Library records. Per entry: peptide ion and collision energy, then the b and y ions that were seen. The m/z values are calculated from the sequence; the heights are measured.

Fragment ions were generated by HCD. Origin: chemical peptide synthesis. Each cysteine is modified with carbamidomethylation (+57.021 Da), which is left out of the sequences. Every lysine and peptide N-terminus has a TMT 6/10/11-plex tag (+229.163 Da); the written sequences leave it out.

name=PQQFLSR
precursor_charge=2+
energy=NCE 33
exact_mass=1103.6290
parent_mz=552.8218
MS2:
(175.119,100) = y(1)
(262.151,16) = y(2)
(375.235,6) = y(3)
(455.282,22) = b(2)
(522.303,10) = y(4)
(583.340,61) = b(3)
(650.362,13) = y(5)
(730.409,59) = b(4)
(778.421,8) = y(6)
(843.493,39) = b(5)
(930.525,35) = b(6)

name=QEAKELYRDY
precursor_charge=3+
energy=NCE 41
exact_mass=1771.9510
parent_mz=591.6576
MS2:
(182.081,12) = y(1)
(297.108,6) = y(2)
(358.229,26) = b(1)
(453.209,9) = y(3)
(458.287,41) = b(4)^2
(487.271,36) = b(2)
(522.808,100) = b(5)^2
(558.308,15) = b(3)
(579.350,50) = b(6)^2
(608.332,3) = y(7)^2
(616.273,9) = y(4)
(643.851,11) = y(8)^2
(660.882,24) = b(7)^2
(708.372,12) = y(9)^2
(729.357,20) = y(5)
(858.399,9) = y(6)
(1415.737,2) = y(9)

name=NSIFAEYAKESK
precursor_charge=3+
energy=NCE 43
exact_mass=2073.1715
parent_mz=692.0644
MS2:
(344.213,68) = b(1)
(376.276,40) = y(1)
(431.245,100) = b(2)
(463.308,50) = y(2)
(475.308,8) = y(4)^2
(510.826,7) = y(5)^2
(544.329,53) = b(3)
(592.350,48) = y(3)
(656.879,4) = y(7)^2
(691.398,44) = b(4)
(692.398,44) = y(8)^2
(741.922,3) = b(9)^2
(762.435,24) = b(5)
(765.932,7) = y(9)^2
(806.443,4) = b(10)^2
(822.474,3) = y(10)^2
(891.477,28) = b(6)
(949.608,6) = y(4)
(1020.645,5) = y(5)
(1054.541,11) = b(7)
(1125.578,7) = b(8)
(1183.709,4) = y(6)
(1312.751,3) = y(7)
(1383.788,4) = y(8)
(1530.857,2) = y(9)

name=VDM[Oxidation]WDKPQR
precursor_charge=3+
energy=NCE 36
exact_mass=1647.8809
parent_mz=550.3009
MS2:
(175.119,21) = y(1)
(329.239,7) = b(1)
(379.248,100) = y(4)^2
(400.230,13) = y(3)
(436.761,3) = y(5)^2
(444.266,34) = b(2)
(529.801,4) = y(6)^2
(591.301,3) = b(3)
(603.319,7) = y(7)^2
(625.336,9) = b(6)^2
(660.832,1) = y(8)^2
(737.892,4) = b(8)^2
(757.488,3) = y(4)
(872.515,2) = y(5)
(892.407,9) = b(5)

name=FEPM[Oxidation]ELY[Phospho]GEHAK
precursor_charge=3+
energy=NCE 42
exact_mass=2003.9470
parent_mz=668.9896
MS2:
(292.690,43) = y(3)^2
(357.211,3) = y(4)^2
(376.276,58) = y(1)
(377.239,22) = b(1)
(385.722,6) = y(5)^2
(447.313,100) = y(2)
(506.281,83) = b(2)
(563.778,7) = y(7)^2
(584.372,29) = y(3)
(603.334,10) = b(3)
(628.300,2) = y(8)^2
(713.414,5) = y(4)
(750.369,9) = b(4)
(770.436,21) = y(5)
(879.412,11) = b(5)
(992.496,2) = b(6)
(1013.465,6) = y(6)
(1126.550,2) = y(7)

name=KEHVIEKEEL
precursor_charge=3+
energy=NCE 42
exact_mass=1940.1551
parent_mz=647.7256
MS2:
(132.102,3) = y(1)
(294.218,4) = b(1)^2
(358.739,41) = b(2)^2
(427.268,100) = b(3)^2
(476.803,44) = b(4)^2
(533.345,20) = b(5)^2
(587.428,9) = b(1)
(597.866,22) = b(6)^2
(716.471,13) = b(2)
(747.445,20) = y(4)
(853.530,14) = b(3)
(876.488,26) = y(5)
(952.598,4) = b(4)
(989.572,28) = y(6)
(1088.640,10) = y(7)
(1225.699,4) = y(8)

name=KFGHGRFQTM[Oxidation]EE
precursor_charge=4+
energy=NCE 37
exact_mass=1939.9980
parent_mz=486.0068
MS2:
(148.060,50) = y(1)
(277.103,1) = y(2)
(294.218,11) = b(1)^2
(310.197,11) = b(4)^3
(367.752,6) = b(2)^2
(381.238,22) = b(6)^3
(396.263,27) = b(3)^2
(430.261,18) = b(7)^3
(464.792,12) = b(4)^2
(472.947,81) = b(8)^3
(493.303,7) = b(5)^2
(506.630,100) = b(9)^3
(555.641,37) = b(10)^3
(598.656,15) = b(11)^3
(644.888,6) = b(7)^2
(708.917,11) = b(8)^2
(759.441,10) = b(9)^2

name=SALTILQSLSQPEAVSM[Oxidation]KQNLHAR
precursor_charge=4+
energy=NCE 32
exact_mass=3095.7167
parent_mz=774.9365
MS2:
(175.119,4) = y(1)
(246.156,1) = y(2)
(383.215,2) = y(3)
(388.239,2) = b(2)
(501.323,5) = b(3)
(548.333,1) = y(7)^2
(575.980,12) = y(13)^3
(602.371,31) = b(4)
(610.342,1) = y(5)
(665.367,4) = y(9)^2
(714.901,2) = y(10)^2
(715.455,67) = b(5)
(750.419,7) = y(11)^2
(814.941,5) = y(12)^2
(828.539,34) = b(6)
(832.458,14) = y(20)^3
(863.467,100) = y(13)^2
(927.496,13) = y(14)^2
(956.598,9) = b(7)
(971.012,44) = y(15)^2
(1027.554,11) = y(16)^2
(1043.630,6) = b(8)
(1071.070,18) = y(17)^2
(1135.100,7) = y(18)^2
(1191.642,1) = y(19)^2
(1243.746,2) = b(10)
(1329.726,1) = y(9)

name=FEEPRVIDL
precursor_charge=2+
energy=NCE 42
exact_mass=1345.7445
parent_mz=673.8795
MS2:
(132.102,5) = y(1)
(247.129,9) = y(2)
(377.239,24) = b(1)
(444.742,45) = b(5)^2
(494.277,8) = b(6)^2
(506.281,51) = b(2)
(550.819,7) = b(7)^2
(608.332,33) = b(8)^2
(635.324,100) = b(3)
(712.435,72) = y(6)
(732.377,4) = b(4)
(841.478,7) = y(7)
(970.520,21) = y(8)
(987.546,3) = b(6)

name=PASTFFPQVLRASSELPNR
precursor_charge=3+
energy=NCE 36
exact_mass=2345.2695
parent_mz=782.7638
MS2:
(175.119,58) = y(1)
(386.215,21) = y(3)
(398.260,19) = b(2)
(485.292,11) = b(3)
(499.299,58) = y(4)
(586.340,21) = b(4)
(628.341,6) = y(5)
(715.373,13) = y(6)
(733.408,55) = b(5)
(733.907,9) = y(13)^2
(737.424,11) = b(11)^2
(802.405,17) = y(7)
(807.442,9) = y(14)^2
(859.975,6) = b(14)^2
(873.442,32) = y(8)
(880.477,72) = b(6)
(880.976,11) = y(15)^2
(924.496,100) = b(15)^2
(931.500,15) = y(16)^2
(975.016,23) = y(17)^2
(981.038,40) = b(16)^2
(1010.534,15) = y(18)^2
(1029.544,6) = y(9)
(1086.586,40) = b(18)^2
(1105.588,11) = b(8)

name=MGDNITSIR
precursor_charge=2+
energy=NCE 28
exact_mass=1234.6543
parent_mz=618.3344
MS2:
(175.119,74) = y(1)
(288.203,7) = y(2)
(361.211,28) = b(1)
(375.235,6) = y(3)
(418.232,4) = b(2)
(476.283,6) = y(4)
(533.259,100) = b(3)
(589.367,8) = y(5)
(647.302,21) = b(4)
(703.410,80) = y(6)
(760.386,14) = b(5)
(818.437,3) = y(7)
(861.434,15) = b(6)
(875.458,21) = y(8)
(948.466,18) = b(7)
(1061.550,15) = b(8)

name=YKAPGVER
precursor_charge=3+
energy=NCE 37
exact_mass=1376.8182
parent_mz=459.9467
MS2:
(175.119,100) = y(1)
(279.156,5) = y(5)^2
(304.162,3) = y(2)
(375.749,19) = b(2)^2
(393.234,11) = b(1)
(403.230,2) = y(3)
(411.268,32) = b(3)^2
(488.305,76) = b(5)^2
(493.303,18) = y(7)^2
(537.839,37) = b(6)^2
(557.304,27) = y(5)
(602.361,38) = b(7)^2
(628.341,17) = y(6)
(750.491,2) = b(2)

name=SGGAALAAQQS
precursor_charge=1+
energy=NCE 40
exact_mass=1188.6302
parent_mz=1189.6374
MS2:
(234.108,2) = y(2)
(317.202,13) = b(1)
(374.224,8) = b(2)
(431.245,29) = b(3)
(502.282,82) = b(4)
(573.319,100) = b(5)
(686.403,50) = b(6)
(757.441,28) = b(7)
(828.478,7) = b(8)
(956.536,2) = b(9)

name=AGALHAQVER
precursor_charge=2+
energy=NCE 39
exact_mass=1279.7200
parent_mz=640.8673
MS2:
(175.119,100) = y(1)
(301.207,31) = b(1)
(304.162,7) = y(2)
(340.208,89) = b(5)^2
(358.229,25) = b(2)
(370.196,4) = y(6)^2
(375.727,59) = b(6)^2
(403.230,10) = y(3)
(429.266,65) = b(3)
(439.756,78) = b(7)^2
(489.290,15) = b(8)^2
(531.289,9) = y(4)
(542.350,87) = b(4)
(553.811,10) = b(9)^2
(602.326,25) = y(5)
(679.409,44) = b(5)
(739.385,25) = y(6)
(750.446,21) = b(6)
(852.469,14) = y(7)
(878.505,13) = b(7)
(923.506,4) = y(8)
(977.573,8) = b(8)
(980.527,31) = y(9)